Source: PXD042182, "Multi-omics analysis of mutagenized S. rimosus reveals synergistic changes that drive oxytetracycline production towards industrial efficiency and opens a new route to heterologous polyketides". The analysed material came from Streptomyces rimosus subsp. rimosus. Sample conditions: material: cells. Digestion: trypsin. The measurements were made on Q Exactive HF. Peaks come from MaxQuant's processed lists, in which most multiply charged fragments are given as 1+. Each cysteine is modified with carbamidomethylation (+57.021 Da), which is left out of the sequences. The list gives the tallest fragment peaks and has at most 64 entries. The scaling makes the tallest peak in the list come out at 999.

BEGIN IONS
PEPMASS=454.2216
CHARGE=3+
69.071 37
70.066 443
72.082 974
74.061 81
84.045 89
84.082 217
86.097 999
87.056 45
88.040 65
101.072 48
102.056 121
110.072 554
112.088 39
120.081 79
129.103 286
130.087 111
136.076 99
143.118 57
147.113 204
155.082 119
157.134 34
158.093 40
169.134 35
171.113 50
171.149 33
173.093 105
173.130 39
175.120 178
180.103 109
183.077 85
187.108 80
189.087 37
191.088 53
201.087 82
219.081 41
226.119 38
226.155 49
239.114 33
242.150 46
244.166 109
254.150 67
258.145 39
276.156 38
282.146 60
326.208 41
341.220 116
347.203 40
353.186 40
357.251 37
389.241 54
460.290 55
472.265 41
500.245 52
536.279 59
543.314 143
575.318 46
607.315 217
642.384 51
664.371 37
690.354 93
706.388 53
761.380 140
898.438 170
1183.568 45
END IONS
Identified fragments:
175.12	y1
347.20	y3
460.29	y4
575.32	y5
690.35	y6
761.38	y7
898.44	y8
500.25	y9^2+
158.09	y1-NH3
1183.57	y11-CH4SO
74.06	imm(T)
86.10	imm(L/I)
88.04	imm(D)
110.07	imm(H)
112.09	imm(R-NH3)
Best candidate: IM[Oxidation]TTHADDLTAR
Certainty: 99%
Mods: oxidation on M2
Mass error: -1.7 ppm
Share of listed intensity explained: 34%
Taxon: Streptomyces rimosus
Measured neutral mass: 1359.643 Da
Stretches of unproven order: I1-T3, T10-A11